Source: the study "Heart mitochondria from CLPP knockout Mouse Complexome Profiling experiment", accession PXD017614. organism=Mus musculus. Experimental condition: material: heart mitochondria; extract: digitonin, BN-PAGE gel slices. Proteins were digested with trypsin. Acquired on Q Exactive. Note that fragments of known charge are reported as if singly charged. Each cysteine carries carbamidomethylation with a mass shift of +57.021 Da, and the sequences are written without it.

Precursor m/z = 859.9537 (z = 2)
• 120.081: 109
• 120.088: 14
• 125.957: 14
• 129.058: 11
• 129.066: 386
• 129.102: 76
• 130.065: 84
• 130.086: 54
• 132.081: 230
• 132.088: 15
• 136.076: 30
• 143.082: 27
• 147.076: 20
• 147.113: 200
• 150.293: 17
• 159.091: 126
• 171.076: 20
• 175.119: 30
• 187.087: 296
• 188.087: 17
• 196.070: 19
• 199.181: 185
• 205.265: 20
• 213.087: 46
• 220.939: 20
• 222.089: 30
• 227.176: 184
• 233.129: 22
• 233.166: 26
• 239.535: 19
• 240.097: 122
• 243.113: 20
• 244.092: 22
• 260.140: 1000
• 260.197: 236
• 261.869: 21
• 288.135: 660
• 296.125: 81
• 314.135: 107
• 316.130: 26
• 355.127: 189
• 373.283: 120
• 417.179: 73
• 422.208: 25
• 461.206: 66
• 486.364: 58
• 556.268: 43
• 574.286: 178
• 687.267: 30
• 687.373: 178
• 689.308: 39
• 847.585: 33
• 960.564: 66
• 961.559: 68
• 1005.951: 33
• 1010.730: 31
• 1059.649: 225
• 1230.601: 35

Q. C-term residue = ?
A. Lysine, symbol K.

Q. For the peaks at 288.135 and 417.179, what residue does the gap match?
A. The gap equals 129.044 and corresponds to glutamate (E), which has a residue mass of 129.043.

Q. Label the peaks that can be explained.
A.
120.081,imm F
129.102,y(1)-H2O
130.086,y(1)-NH3
147.113,y(1)
159.091,imm W
199.181,int(LI-CO)
213.087,int(DP)
227.176,int(LI)
244.092,int(QD)
260.140,a(2)
260.197,y(2)
288.135,b(2)
296.125,int(PDT-H2O)
314.135,int(PDT)
316.130,int(WE)
373.283,y(3)
417.179,b(3)
461.206,int(PDTF)
486.364,y(4)
574.286,int(PDTFL)
687.373,int(PDTFLI)
1059.649,y(9)

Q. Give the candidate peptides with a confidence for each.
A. TWEQDPDTFLIIIK (0.99)

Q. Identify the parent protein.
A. 3-hydroxyisobutyryl-CoA hydrolase, mitochondrial (Hibch, Q8QZS1), residues 73 to 86.

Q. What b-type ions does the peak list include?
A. b2 and b3.